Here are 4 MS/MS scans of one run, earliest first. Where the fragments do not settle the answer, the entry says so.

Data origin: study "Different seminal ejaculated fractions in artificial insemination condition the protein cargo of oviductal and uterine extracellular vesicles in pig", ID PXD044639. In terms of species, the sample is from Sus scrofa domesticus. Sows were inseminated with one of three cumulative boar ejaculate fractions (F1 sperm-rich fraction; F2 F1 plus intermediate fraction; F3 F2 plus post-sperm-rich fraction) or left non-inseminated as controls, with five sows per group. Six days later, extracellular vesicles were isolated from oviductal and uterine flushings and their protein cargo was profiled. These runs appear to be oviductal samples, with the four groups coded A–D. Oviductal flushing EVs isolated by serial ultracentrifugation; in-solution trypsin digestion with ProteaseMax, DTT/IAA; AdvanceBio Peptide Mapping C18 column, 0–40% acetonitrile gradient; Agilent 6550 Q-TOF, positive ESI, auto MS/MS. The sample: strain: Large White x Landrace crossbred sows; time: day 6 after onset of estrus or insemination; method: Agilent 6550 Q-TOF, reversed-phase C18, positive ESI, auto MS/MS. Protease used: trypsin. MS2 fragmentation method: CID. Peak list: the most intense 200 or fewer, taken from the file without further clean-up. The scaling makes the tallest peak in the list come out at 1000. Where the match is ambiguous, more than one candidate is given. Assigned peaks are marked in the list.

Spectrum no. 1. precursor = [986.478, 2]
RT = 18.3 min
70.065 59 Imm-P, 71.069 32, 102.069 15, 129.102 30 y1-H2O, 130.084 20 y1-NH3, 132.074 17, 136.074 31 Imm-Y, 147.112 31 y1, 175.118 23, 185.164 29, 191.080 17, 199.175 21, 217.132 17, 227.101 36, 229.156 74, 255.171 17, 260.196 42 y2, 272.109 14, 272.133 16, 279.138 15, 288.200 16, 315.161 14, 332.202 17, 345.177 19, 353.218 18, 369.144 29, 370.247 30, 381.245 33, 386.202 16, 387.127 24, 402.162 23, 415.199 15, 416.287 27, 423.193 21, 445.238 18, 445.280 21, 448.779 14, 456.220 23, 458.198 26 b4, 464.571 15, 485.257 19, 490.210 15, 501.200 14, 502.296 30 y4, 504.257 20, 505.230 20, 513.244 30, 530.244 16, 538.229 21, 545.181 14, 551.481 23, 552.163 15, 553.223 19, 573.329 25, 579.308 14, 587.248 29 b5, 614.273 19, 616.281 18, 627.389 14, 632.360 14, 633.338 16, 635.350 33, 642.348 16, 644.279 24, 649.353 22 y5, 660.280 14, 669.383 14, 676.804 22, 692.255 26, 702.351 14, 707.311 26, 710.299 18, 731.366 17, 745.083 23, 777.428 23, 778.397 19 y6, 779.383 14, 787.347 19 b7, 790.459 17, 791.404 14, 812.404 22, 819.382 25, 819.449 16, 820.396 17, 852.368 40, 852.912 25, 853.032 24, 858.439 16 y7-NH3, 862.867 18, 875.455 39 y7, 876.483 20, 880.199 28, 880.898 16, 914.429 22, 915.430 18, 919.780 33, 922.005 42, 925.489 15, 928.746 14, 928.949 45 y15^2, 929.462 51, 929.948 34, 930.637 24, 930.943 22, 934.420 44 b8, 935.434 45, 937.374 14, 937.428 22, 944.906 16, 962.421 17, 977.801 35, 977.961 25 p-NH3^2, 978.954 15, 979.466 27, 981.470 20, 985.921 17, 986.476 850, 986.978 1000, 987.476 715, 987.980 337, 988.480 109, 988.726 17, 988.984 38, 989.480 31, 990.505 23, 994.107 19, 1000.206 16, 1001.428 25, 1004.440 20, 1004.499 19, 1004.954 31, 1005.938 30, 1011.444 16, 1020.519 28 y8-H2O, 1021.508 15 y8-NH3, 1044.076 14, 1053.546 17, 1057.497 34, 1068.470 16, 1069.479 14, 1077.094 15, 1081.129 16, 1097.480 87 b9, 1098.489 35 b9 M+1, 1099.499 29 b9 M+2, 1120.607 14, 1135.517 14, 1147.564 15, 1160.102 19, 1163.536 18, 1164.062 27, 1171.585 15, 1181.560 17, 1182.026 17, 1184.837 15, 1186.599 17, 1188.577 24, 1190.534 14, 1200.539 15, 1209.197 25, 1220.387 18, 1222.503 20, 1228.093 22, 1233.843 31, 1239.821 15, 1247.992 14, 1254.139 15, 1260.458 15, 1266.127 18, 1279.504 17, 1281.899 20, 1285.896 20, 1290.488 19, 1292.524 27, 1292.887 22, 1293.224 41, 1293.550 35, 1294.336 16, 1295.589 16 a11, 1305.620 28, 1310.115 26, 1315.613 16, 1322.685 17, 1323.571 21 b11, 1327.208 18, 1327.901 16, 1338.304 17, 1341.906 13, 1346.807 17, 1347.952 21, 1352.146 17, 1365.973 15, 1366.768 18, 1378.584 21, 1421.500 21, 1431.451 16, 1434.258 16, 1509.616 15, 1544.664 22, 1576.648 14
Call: DARDESIFYPEFNQLK
Certainty: 99%
Calculated mass: 1970.9374 Da
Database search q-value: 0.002
Observed mass: 1970.941 Da

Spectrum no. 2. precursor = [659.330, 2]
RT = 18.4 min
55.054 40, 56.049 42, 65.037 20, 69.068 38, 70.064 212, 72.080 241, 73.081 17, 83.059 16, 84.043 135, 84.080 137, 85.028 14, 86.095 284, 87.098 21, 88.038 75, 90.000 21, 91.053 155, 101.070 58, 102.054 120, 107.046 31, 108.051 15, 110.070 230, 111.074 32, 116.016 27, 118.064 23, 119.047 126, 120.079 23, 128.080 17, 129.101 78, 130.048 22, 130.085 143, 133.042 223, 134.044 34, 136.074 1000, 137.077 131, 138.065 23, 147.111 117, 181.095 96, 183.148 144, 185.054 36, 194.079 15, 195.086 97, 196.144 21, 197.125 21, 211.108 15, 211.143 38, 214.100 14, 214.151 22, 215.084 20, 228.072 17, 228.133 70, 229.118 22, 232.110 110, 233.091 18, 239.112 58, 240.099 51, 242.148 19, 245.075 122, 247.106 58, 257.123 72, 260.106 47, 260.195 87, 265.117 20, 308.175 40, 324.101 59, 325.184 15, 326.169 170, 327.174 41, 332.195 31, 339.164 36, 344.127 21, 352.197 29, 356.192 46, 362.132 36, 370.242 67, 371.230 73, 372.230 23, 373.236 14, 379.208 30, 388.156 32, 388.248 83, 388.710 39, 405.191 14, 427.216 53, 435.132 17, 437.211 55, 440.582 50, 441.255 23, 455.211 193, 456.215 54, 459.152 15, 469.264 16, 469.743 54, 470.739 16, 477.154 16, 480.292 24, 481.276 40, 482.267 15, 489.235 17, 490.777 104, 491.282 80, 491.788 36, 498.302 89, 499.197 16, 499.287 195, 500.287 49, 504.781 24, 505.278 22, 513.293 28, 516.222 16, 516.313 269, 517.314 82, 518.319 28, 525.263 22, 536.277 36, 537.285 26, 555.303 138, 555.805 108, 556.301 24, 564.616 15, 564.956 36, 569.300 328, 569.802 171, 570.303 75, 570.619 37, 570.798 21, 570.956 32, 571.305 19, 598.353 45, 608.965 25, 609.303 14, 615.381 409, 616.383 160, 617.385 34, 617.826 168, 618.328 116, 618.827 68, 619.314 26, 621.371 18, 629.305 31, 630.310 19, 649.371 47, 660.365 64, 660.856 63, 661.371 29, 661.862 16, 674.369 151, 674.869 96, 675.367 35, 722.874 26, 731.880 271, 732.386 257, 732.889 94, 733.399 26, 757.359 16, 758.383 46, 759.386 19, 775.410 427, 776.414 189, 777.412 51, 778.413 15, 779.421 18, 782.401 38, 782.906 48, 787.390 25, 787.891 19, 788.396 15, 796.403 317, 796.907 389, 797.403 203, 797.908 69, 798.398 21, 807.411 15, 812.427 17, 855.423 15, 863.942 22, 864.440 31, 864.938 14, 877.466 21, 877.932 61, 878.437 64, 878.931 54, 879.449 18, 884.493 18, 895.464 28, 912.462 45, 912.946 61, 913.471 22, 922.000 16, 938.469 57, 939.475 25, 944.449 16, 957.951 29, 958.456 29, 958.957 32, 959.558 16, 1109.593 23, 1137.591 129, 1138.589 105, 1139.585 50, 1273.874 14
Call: unassigned
Observed mass: 1316.645 Da

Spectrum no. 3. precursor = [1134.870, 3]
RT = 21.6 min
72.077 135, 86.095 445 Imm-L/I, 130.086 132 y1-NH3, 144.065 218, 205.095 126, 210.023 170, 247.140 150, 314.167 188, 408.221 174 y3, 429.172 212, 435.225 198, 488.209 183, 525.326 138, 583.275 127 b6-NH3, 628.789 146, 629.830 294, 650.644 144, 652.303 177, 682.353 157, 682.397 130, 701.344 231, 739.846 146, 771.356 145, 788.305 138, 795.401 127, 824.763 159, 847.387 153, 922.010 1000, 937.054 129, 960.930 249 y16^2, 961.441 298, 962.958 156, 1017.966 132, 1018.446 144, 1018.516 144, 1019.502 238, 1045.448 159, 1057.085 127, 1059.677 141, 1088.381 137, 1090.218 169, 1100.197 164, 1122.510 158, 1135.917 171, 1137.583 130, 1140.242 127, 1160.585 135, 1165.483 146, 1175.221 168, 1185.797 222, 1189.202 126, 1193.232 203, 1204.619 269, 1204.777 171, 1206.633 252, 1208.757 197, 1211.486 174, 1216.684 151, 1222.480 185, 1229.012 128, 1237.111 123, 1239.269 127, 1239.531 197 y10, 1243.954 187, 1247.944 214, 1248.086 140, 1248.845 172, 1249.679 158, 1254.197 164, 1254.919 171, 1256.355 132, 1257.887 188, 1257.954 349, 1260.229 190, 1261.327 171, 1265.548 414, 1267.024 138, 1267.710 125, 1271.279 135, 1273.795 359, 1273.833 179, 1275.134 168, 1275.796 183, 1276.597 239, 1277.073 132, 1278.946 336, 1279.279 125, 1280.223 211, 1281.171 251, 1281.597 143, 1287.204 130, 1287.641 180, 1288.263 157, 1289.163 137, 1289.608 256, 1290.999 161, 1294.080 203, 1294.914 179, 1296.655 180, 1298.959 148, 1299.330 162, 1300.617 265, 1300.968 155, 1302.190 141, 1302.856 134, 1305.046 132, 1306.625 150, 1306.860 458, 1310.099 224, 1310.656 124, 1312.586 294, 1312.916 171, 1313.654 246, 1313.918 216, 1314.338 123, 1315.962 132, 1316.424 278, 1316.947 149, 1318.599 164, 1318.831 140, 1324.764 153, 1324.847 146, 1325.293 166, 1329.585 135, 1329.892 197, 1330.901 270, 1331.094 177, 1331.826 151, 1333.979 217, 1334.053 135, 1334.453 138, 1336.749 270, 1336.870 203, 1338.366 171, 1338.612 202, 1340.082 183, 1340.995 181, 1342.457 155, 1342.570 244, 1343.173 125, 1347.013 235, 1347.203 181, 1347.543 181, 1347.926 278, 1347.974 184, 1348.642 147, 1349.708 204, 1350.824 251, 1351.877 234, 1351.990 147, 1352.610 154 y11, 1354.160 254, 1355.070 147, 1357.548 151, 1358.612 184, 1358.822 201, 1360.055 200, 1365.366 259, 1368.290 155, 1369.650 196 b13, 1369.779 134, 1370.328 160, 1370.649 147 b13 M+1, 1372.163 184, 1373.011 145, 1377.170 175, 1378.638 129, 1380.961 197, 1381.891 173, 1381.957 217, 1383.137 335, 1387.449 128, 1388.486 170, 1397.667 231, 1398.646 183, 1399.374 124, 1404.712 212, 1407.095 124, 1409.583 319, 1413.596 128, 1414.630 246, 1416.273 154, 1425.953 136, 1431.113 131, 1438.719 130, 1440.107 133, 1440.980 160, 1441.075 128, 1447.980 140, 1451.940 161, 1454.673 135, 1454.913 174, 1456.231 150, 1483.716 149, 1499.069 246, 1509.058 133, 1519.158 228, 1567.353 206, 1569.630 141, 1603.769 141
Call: AGTQELDDQVQAILPDEQVLSEEEIDENFK
Certainty: 60%
Observed mass: 3401.588 Da

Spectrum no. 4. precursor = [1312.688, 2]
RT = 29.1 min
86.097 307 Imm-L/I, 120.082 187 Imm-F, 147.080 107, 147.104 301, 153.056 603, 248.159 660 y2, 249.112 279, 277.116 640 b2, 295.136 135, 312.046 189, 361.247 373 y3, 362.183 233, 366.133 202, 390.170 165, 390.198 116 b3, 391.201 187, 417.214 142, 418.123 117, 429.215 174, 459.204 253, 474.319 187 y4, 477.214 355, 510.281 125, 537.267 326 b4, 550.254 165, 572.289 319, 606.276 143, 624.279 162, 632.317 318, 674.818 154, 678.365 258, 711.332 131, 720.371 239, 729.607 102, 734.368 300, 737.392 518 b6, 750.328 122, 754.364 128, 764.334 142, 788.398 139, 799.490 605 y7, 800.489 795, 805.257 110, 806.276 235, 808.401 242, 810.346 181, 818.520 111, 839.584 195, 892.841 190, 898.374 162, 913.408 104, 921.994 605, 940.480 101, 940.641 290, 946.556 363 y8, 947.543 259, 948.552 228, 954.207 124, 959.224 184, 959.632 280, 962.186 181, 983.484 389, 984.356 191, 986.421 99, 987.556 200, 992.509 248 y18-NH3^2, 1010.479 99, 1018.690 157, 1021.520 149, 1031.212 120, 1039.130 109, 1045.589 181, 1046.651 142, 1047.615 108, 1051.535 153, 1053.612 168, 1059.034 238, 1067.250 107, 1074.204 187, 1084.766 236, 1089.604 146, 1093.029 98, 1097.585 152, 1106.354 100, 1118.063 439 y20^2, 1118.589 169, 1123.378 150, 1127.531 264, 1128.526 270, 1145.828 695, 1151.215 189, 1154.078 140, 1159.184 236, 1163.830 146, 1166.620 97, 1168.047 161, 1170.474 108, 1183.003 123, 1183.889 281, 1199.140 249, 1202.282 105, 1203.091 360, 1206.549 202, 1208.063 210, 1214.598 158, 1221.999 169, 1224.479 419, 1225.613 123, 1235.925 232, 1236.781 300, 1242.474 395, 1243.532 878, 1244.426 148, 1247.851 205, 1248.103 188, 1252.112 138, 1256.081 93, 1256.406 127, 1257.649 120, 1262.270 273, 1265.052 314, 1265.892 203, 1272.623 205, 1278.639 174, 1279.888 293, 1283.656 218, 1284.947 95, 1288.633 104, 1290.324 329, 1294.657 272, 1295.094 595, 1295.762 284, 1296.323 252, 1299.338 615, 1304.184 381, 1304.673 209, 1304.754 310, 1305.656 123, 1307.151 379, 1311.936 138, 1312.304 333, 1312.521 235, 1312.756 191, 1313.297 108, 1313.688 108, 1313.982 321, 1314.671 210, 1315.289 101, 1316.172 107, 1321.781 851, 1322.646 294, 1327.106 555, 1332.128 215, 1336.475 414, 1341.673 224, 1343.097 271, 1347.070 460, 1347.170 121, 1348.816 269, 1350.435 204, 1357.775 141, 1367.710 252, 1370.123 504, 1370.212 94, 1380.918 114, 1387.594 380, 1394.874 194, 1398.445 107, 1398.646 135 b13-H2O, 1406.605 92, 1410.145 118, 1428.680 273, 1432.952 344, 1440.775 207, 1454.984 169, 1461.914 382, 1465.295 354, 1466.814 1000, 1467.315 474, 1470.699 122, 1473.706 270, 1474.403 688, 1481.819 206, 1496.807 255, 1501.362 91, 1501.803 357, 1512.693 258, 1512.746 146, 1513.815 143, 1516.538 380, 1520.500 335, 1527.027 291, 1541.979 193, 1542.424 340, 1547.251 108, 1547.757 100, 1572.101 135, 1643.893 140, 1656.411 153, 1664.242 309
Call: FELFSLSGTFGTEYVFPEVLLTK
Certainty: 90%
Calculated mass: 2623.3462 Da
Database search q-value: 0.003
Observed mass: 2623.361 Da